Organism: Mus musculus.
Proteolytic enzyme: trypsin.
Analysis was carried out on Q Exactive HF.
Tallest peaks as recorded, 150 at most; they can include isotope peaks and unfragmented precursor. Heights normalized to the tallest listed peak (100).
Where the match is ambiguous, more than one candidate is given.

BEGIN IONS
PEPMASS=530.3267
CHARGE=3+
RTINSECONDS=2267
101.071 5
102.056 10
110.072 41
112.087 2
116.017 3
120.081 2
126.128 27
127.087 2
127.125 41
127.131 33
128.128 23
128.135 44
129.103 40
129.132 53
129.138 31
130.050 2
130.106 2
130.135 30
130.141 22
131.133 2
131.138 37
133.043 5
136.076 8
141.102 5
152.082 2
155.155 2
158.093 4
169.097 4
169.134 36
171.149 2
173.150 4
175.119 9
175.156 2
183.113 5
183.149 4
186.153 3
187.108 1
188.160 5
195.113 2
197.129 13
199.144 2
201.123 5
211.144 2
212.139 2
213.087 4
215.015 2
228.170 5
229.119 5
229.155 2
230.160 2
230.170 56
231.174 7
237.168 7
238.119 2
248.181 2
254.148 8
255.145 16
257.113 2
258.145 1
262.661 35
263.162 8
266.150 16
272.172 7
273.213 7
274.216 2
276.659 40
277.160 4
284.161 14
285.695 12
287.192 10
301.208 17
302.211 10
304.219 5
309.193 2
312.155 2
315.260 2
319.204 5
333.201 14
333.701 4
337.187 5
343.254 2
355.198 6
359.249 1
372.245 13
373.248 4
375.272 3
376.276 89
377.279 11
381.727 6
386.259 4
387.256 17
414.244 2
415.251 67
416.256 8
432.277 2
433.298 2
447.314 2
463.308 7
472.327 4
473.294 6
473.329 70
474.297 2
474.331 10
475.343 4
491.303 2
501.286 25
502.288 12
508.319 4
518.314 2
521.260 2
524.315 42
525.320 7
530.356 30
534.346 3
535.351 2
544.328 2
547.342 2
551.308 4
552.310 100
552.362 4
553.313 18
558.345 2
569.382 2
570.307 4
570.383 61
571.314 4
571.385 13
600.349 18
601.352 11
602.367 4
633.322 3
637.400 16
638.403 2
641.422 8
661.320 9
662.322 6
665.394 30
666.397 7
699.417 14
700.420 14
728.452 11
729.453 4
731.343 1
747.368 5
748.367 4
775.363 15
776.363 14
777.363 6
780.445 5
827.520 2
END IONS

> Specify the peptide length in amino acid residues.
The peptide is 11 residues long.

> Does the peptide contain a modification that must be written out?
Affirmative: a TMT 6/10/11-plex tag on the N-terminus and a TMT 6/10/11-plex tag on K11.

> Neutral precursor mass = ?
Mass (neutral) 1587.958 Da, computed as (m/z − 1.00728) × 3.

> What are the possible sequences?
[+229.1629]-GQHLPVSAPPK[+229.1629] (99%)

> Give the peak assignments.
101.07 -> imm(Q), 110.07 -> imm(H), 126.13 -> reporter ion, 127.13 -> reporter ion, 127.13 -> reporter ion, 128.13 -> reporter ion, 128.14 -> reporter ion, 129.13 -> reporter ion, 129.14 -> reporter ion, 130.14 -> reporter ion, 130.14 -> reporter ion, 131.13 -> reporter ion, 131.14 -> reporter ion, 141.10 -> AP-CO internal, 169.10 -> AP internal, 169.13 -> PV-CO internal, 183.15 -> LP-CO internal, 187.11 -> VS internal, 195.11 -> PP internal, 197.13 -> PV internal, 211.14 -> LP internal, 230.17 -> cleaved tag, 231.17 -> cleaved tag 13C, 237.17 -> y_2^2+, 258.15 -> VSA internal, 266.15 -> APP internal, 276.66 -> b_3^2+, 277.16 -> b_3^2+ 13C, 284.16 -> PVS internal, 285.70 -> y_3^2+, 287.19 -> b_1, 333.20 -> b_4^2+, 333.70 -> b_4^2+ 13C, 355.20 -> PVSA internal, 359.25 -> y_1-NH3, 376.28 -> y_1, 377.28 -> y_1 13C, 381.73 -> b_5^2+, 387.26 -> a_2, 415.25 -> b_2, 416.26 -> b_2 13C, 473.33 -> y_2, 474.33 -> y_2 13C, 501.29 -> b_8-H2O^2+, 552.31 -> b_3, 553.31 -> b_3 13C, 570.38 -> y_3, 571.39 -> y_3 13C, 637.40 -> a_4, 638.40 -> a_4 13C, 641.42 -> y_4, 665.39 -> b_4, 666.40 -> b_4 13C, 728.45 -> y_5, 729.45 -> y_5 13C, 827.52 -> y_6

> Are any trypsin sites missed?
None were missed.

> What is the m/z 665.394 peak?
m/z 665.394 is b_4: the first 4 residues (GQHL), charge 1+.

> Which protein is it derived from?
Titin (Ttn, A2ASS6), residues 34498 to 34508.

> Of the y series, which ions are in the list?
y1, y2, y3, y4, y5 and y6.